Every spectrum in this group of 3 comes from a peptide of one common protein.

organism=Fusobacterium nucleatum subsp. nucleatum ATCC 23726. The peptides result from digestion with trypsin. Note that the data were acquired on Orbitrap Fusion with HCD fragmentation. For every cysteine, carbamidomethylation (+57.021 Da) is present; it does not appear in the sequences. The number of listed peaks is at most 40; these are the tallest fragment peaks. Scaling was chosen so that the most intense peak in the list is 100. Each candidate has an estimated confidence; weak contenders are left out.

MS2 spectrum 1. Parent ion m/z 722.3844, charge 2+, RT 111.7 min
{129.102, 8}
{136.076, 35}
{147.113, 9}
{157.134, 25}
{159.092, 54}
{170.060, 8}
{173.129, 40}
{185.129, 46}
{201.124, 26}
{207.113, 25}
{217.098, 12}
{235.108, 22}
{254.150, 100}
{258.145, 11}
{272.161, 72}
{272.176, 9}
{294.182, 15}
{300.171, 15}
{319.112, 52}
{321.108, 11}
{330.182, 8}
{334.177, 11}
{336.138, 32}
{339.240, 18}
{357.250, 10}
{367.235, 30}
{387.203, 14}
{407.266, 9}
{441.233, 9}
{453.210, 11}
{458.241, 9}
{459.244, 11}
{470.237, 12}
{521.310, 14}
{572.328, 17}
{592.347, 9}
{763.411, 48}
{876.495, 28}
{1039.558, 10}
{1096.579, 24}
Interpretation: FSLGYLGNANLFK
How sure: very strong
Alternative assignments: none in contention
Fragment annotation: 129.102 y1-H2O, 136.076 imm(Y), 147.113 y1, 207.113 a2, 217.098 b2-H2O, 235.108 b2, 258.145 SLG internal, 294.182 y2, 330.182 b3-H2O, 334.177 LGY internal, 387.203 b4-H2O, 407.266 y3, 521.310 y4, 592.347 y5, 763.411 y7, 876.495 y8, 1039.558 y9, 1096.579 y10

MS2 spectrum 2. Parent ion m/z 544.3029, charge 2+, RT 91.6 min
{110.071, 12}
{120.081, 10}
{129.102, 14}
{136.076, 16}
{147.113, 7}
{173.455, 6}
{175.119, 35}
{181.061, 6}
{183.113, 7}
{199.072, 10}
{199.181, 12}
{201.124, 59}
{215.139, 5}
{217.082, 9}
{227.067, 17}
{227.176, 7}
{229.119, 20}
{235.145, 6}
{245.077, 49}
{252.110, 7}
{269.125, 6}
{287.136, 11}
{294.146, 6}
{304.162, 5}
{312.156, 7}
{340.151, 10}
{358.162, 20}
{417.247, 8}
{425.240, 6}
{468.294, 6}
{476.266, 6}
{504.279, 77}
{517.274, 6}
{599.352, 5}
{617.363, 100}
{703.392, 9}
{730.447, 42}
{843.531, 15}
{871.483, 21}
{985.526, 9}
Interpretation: EDLLLSIER
How sure: very strong
Alternative assignments: none in contention
Fragment annotation: 175.119 y1, 183.113 LS-H2O internal, 199.181 LL-CO internal, 201.124 LS internal, 217.082 a2, 227.067 b2-H2O, 227.176 LL internal, 229.119 DL internal, 245.077 b2, 287.136 y2-NH3, 304.162 y2, 340.151 b3-H2O, 358.162 b3, 417.247 y3, 504.279 y4, 599.352 y5-H2O, 617.363 y5, 730.447 y6, 843.531 y7

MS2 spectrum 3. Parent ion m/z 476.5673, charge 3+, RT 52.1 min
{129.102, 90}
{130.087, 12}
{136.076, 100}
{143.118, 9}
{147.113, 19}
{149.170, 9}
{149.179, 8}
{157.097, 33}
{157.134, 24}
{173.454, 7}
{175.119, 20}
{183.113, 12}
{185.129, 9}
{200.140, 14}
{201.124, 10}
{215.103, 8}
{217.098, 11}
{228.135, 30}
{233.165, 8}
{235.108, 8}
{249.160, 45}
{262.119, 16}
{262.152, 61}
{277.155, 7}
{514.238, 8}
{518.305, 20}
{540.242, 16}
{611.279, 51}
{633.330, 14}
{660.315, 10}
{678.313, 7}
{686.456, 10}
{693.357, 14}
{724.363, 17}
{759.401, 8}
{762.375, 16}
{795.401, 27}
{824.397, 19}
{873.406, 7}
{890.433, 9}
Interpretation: YIFNQEDTGRGK
How sure: very strong
Alternative assignments: none in contention
Fragment annotation: 129.102 y1-H2O, 130.087 y1-NH3, 136.076 imm(Y), 147.113 y1, 249.160 a2, 277.155 b2, 518.305 y5, 633.330 y6, 762.375 y7, 873.406 y8-NH3, 890.433 y8
Probable second peptide in the scan: GVAIAYDSR (2+), giving 157.097 b2, 175.119 y1, 228.135 b3, 262.152 y2, 540.242 y4, 611.279 y5, 724.363 y6, 795.401 y7

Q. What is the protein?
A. DNA mismatch repair protein MutL (mutL, D5RD84).

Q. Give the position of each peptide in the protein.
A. EDLLLSIER (66-74), FSLGYLGNANLFK (222-234), YIFNQEDTGRGK (430-441).

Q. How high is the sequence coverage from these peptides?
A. Sequence coverage: 34/637 residues, 5%.